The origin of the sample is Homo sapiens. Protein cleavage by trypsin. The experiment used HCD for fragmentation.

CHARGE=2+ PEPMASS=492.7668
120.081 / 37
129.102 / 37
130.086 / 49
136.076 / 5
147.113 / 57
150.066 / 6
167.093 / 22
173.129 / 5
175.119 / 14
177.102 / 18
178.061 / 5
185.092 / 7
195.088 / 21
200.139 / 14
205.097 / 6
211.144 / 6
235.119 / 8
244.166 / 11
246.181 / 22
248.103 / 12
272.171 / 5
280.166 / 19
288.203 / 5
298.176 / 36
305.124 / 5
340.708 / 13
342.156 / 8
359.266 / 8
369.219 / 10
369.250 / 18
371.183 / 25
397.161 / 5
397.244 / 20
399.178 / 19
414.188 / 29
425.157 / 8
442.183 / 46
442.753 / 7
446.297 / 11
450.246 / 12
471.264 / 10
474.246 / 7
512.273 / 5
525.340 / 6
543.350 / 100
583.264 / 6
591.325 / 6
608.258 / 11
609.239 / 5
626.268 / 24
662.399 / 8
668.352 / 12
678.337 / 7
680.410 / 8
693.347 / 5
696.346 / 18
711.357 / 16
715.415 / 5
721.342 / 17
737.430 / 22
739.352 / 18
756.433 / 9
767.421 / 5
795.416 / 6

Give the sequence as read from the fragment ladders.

The precursor, m/z 492.7668 with charge state 2+, has neutral mass 983.519 Da.

Start at 19.018 (water plus a proton) and follow the y series from the C-terminus:
y1 147.113: +128.095 = K
y2 246.181: +99.068 = V
y3 359.266: +113.085 = L/I
y4 446.297: +87.031 = S
y5 543.350: +97.053 = P
y6 680.410: +137.060 = H
y7 737.430: +57.020 = G
Remaining mass between the last y ion and MH+: 247.10 = unidentified residues

b series, read from the N-terminus, starting from a proton (1.007):
b? 248.103: +247.096 = unidentified residues
b? 305.124: +57.021 = G
b? 442.183: +137.059 = H
b? 626.268: +184.085 = a gap that may be P + S (this step gives no order)
b? 739.352: +113.084 = L/I
Difference between MH+ less water and the last b ion: 227.16 = a gap that may be K + V (this step gives no order)

Sequence with mass gaps: [247.096]GHPSLVK. I and L are not distinguished.

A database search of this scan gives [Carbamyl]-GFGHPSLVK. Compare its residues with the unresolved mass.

[Carbamyl]-GF accounts for the 247.096 gap (calc. 247.096).
Its calculated mass is 983.519 Da, and the precursor gives 983.519.

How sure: 99%
Peaks accounted for: 147.113 = y1, 246.181 = y2, 359.266 = y3, 446.297 = y4, 543.350 = y5, 680.410 = y6, 340.708 = y6 2+, 737.430 = y7, 369.219 = y7 2+, 442.753 = y8 2+, 248.103 = b2, 305.124 = b3, 442.183 = b4, 626.268 = b6, 739.352 = b7, 129.102 = y1-H2O, 130.086 = y1-NH3, 525.340 = y5-H2O, 662.399 = y6-H2O, 608.258 = b6-H2O, 721.342 = b7-H2O, 414.188 = a4, 711.357 = a7, 167.093 = int(GH-CO), 177.102 = int(FG-CO), 185.092 = int(PS), 195.088 = int(GH), 205.097 = int(FG), 235.119 = int(HP), 280.166 = int(PSL-H2O), 298.176 = int(PSL), 342.156 = int(FGH), 397.244 = int(PSLV), 120.081 = imm(F)